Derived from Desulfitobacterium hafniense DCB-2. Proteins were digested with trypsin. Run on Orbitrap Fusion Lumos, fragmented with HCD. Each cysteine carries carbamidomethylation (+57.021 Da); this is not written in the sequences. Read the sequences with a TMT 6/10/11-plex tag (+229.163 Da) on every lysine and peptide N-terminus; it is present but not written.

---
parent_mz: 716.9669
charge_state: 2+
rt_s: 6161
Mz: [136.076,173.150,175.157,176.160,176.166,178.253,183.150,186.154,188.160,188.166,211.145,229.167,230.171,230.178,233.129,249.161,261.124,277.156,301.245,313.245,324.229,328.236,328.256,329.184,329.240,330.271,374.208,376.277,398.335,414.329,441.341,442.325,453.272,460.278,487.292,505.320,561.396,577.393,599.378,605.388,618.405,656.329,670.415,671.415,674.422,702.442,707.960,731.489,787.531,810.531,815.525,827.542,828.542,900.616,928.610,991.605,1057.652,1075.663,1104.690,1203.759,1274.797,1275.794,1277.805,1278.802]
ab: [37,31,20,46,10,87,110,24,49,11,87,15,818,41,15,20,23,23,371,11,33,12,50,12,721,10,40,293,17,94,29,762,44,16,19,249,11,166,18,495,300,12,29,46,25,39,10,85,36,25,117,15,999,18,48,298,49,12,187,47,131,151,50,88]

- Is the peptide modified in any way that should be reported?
  No, nothing to report.

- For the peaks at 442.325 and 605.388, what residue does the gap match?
  Gap: 163.063 | Match: tyrosine (Y) | Residue mass: 163.063

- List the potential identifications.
  VLYPIIEK - secure

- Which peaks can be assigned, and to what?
  136.076 [Y immonium], 183.150 [internal PI-CO], 211.145 [internal PI], 230.171 [tag ion], 233.129 [internal YP-CO], 249.161 [internal LY-CO], 261.124 [internal YP], 277.156 [internal LY], 301.245 [a1], 324.229 [internal PII], 329.240 [b1], 374.208 [internal LYP], 376.277 [y1], 414.329 [a2], 442.325 [b2], 453.272 [internal PIIE], 487.292 [internal LYPI], 505.320 [y2], 577.393 [a3], 605.388 [b3], 618.405 [y3], 702.442 [b4], 707.960 [parent-H2O++], 731.489 [y4], 787.531 [a5], 810.531 [y5-H2O], 815.525 [b5], 828.542 [y5], 900.616 [a6], 928.610 [b6], 991.605 [y6], 1057.652 [b7], 1104.690 [y7]

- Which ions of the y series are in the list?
  y1, y2, y3, y4, y5, y6 and y7.

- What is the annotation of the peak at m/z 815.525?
  That peak, m/z 815.525, is b5: the first 5 residues (VLYPI), charge 1+.

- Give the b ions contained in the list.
  b1, b2, b3, b4, b5, b6 and b7.

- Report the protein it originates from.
  Chaperone protein DnaK (dnaK, B8FUN4), residues 565 to 572.